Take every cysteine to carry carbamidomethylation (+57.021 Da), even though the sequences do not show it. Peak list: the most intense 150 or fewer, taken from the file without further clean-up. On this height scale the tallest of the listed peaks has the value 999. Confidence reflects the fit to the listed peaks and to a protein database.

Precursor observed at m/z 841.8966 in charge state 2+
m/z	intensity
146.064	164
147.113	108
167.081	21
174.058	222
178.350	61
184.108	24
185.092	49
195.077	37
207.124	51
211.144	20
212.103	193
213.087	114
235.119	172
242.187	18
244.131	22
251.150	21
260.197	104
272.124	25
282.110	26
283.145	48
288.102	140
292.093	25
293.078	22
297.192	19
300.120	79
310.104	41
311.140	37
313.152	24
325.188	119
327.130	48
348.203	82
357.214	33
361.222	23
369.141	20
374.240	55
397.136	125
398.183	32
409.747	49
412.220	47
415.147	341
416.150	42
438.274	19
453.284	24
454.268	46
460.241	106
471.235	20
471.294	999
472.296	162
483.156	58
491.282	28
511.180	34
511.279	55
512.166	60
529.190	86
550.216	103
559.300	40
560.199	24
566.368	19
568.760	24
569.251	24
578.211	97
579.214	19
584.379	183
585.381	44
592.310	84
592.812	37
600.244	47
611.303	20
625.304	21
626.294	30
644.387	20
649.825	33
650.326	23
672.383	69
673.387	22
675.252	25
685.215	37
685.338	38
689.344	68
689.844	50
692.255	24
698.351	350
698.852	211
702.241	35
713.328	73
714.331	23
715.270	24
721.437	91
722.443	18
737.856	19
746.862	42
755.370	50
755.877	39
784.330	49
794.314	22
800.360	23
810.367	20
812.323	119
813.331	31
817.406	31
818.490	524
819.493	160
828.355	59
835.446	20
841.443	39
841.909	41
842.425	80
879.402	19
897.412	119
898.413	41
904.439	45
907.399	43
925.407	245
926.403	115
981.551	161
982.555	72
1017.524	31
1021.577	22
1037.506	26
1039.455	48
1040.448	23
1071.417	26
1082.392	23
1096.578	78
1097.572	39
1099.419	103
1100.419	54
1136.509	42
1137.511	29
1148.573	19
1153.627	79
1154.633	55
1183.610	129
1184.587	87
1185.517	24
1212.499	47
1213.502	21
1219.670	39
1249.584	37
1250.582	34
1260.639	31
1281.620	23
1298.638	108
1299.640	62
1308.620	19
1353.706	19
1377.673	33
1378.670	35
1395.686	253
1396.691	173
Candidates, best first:
1. [+42.0106]-MNPDSDYPHLPNIK	0.99
Elemental formula: C74H111N19O24S; Intensity explained: 70%; Bonds covered: 13 of 13; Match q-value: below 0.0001; Precursor neutral mass: 1681.779 Da; Order not fixed by the main ion series: none
Explained peaks: 147.113 [y1], 260.197 [y2], 374.240 [y3], 471.294 [y4], 584.379 [y5], 721.437 [y6], 818.490 [y7], 409.747 [y7^2], 981.551 [y8], 491.282 [y8^2], 1096.578 [y9], 1183.610 [y10], 592.310 [y10^2], 1298.638 [y11], 649.825 [y11^2], 1395.686 [y12], 698.351 [y12^2], 755.370 [y13^2], 174.058 [b1], 288.102 [b2], 702.241 [b6], 1099.419 [b9], 550.216 [b9^2], 1212.499 [b10], 242.187 [y2-H2O], 357.214 [y3-NH3], 453.284 [y4-H2O], 454.268 [y4-NH3], 1281.620 [y11-NH3], 1377.673 [y12-H2O], 1378.670 [y12-NH3], 689.344 [y12-H2O^2], 746.862 [y13-NH3^2], 483.156 [b4-NH3], 685.215 [b6-NH3], 1082.392 [b9-NH3], 146.064 [a1], 1071.417 [a9], 184.108 [int NP-CO], 185.092 [int PD-CO], 207.124 [int PH-CO], 211.144 [int LP], 212.103 [int NP], 213.087 [int PD], 235.119 [int PH], 251.150 [int HL], 282.110 [int PDS-H2O], 300.120 [int PDS], 325.188 [int LPN], 327.130 [int NPD], 348.203 [int PHL], 398.183 [int YPH], 415.147 [int PDSD], 438.274 [int LPNI], 559.300 [int PHLPN], 578.211 [int PDSDY], 672.383 [int PHLPNI], 416.150 [int PDSD isotope], 472.296 [y4 isotope], 579.214 [int PDSDY isotope], 585.381 [y5 isotope], 592.812 [y10^2 isotope], 650.326 [y11^2 isotope], 673.387 [int PHLPNI isotope], 689.844 [y12-H2O^2 isotope], 698.852 [y12^2 isotope], 722.443 [y6 isotope], 755.877 [y13^2 isotope], 819.493 [y7 isotope], 982.555 [y8 isotope], 1097.572 [y9 isotope], 1100.419 [b9 isotope], 1213.502 [b10 isotope], 1299.640 [y11 isotope], 1396.691 [y12 isotope]
Probably mixed in: YFIGSVLSGGGSVPSEK (2+), giving 311.140 [b2], 460.241 [y4], 817.406 [y9], 904.439 [y10], 1017.524 [y11], 1260.639 [y14]

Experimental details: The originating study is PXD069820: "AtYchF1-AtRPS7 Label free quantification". Derived from Arabidopsis thaliana. Peptides were produced with trypsin as the protease. The spectra come from Orbitrap Fusion Lumos, and fragmentation was by HCD.